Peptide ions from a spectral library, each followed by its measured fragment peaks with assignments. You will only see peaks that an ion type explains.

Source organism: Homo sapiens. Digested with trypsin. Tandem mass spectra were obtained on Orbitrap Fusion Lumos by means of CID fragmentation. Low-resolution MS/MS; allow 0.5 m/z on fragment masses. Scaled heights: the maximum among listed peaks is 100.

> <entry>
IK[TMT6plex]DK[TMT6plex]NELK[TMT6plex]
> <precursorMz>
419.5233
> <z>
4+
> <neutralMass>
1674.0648
#MZ,Relative intensity [%],label
245.20,7,y2++
366.83,13,y4++
376.22,100,y1
377.22,15,y1 M+1
471.42,12,b2 or y2-H2O
472.49,60,b4++
489.34,76,y2
490.35,16,y2 M+1
529.34,8,b5++
594.00,39,b6++
618.29,9,y3
Assignment confidence: confident